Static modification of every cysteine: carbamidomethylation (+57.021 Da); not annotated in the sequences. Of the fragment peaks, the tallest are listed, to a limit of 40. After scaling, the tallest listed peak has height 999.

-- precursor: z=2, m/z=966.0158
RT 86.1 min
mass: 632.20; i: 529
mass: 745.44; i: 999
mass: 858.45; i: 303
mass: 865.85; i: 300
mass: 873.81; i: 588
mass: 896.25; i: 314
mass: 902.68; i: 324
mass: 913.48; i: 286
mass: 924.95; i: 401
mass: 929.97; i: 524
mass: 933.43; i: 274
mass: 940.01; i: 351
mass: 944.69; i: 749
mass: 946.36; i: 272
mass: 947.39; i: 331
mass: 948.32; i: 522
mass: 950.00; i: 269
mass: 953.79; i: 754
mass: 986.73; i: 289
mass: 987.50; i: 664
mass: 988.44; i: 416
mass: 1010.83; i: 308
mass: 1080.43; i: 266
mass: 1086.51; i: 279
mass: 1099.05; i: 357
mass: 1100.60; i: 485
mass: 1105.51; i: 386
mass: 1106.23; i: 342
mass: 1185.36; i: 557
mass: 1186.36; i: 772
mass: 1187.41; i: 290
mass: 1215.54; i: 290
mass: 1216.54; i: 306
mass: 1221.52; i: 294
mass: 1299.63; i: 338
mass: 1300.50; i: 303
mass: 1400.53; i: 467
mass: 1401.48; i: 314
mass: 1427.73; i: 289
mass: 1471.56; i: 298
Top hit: AIFQANADLELLQELSR
Assignment confidence: very high, 99%
Molecular formula: C85H139N23O28 | Precursor mass error: +0.5 ppm | Cleavages seen: 10 of 16 | Precursor neutral mass: 1930.017 Da | Residues whose order the peaks leave open: A1-I2, F3-Q4, N6-A7, E14-R17
Explained peaks: y5 632.20, y6 745.44, y7 858.45, y15++ 873.81, y8 987.50, y8 isotope 988.44, y9 1100.60, y10 1215.54, b12 1299.63, b12 isotope 1300.50, y12 1400.53, y12 isotope 1401.48, b13 1427.73, y13 1471.56

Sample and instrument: Proteolysis: trypsin. Acquired with CID fragmentation. Fragments were measured at unit resolution, so match them within 0.5 m/z.